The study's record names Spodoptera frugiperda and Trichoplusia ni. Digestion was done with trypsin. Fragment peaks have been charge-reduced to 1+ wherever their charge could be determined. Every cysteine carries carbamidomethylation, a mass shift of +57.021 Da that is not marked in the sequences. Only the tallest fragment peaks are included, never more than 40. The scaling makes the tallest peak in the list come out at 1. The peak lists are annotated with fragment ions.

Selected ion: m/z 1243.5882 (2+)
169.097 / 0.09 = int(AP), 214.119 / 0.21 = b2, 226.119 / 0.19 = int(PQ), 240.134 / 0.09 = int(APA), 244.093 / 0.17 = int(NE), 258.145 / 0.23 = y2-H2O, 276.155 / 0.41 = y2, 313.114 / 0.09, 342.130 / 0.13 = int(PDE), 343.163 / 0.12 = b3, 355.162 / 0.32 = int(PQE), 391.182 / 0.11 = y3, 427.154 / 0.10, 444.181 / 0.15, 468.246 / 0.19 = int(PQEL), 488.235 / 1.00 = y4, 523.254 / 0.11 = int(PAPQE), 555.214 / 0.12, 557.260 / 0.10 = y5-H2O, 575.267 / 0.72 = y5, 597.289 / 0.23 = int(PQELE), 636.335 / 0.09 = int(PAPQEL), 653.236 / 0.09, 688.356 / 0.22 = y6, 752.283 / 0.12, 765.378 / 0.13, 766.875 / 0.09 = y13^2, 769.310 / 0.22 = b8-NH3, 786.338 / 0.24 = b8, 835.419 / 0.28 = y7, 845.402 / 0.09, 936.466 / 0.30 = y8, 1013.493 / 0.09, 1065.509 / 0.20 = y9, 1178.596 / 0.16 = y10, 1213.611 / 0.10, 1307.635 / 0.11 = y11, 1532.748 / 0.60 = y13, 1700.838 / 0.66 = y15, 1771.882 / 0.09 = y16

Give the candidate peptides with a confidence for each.
VNESNGNAPAPQELETFLSPDEK [99%]

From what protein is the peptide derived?
SFRICE_013147 (SFRICE_013147, A0A2H1W139, Spodoptera frugiperda), residues 2 to 24 (other genes whose proteins hold it: 1).